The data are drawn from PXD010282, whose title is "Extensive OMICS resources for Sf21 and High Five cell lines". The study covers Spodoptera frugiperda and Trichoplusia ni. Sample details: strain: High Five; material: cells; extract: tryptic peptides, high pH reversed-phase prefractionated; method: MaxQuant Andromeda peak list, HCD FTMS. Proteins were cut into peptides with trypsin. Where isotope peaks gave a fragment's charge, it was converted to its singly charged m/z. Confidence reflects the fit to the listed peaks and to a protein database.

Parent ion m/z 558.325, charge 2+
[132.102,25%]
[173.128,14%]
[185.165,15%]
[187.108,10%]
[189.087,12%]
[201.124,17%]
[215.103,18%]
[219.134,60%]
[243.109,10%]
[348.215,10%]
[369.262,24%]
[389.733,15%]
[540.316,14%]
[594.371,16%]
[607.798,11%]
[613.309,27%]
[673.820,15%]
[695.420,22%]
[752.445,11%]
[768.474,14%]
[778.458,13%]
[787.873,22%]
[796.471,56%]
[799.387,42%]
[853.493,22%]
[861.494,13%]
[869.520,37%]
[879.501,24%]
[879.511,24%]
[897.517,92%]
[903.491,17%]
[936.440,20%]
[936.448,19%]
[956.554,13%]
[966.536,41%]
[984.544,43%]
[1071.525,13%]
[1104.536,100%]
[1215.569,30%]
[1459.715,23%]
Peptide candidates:
1. LVRPQTTTSL	high
Calculated mass: 1114.6346 Da
Explained intensity: 55%
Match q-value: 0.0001
Protein: DIS3-like exonuclease 2 (LOC113496386, A0A7E5VSR1)
Position in protein: 995-1004
Observed mass: 1114.635 Da
Order taken from the database: L1-V2, P4-Q5
Peak identities:
897.52,b8
219.13,y2
796.47,b7
984.54,b9
966.54,b9-H2O
869.52,a8
132.10,y1
369.26,b3
879.50,b8-H2O
695.42,b6
903.49,y8
201.12,y2-H2O
594.37,b5
389.73,b7-H2O^2
185.17,a2
768.47,a7
778.46,b7-H2O
956.55,a9
189.09,internal TS
348.22,b6^2